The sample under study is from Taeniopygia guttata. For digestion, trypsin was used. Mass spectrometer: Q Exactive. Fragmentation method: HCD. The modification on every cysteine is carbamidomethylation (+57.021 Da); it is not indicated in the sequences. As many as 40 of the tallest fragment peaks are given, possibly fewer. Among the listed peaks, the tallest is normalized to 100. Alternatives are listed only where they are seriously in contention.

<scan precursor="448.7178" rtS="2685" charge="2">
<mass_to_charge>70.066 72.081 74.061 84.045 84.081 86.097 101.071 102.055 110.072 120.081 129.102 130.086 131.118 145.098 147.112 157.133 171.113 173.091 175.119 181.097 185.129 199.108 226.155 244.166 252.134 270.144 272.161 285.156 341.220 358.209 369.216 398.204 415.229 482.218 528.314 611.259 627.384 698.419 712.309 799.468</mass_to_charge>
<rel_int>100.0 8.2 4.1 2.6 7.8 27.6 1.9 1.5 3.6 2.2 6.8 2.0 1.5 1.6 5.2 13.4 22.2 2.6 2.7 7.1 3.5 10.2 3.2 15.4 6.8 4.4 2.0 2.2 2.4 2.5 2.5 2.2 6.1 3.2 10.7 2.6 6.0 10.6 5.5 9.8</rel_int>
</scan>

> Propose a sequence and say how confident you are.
{"ALTECFR": "high, 95%"}

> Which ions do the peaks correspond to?
mz,ion
74.061,Imm-T
84.045,Imm-E-H2O
86.097,Imm-L/I
102.055,Imm-E
120.081,Imm-F
157.133,a2
175.119,y1
185.129,b2
482.218,y3
611.259,y4
712.309,y5

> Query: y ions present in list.
y1, y3, y4 and y5.

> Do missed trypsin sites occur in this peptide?
Missed sites: 0.

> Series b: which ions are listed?
b2.

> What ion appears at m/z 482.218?
The ion y3 gives the peak at m/z 482.218; it corresponds to the last 3 residues (CFR), charge 1+.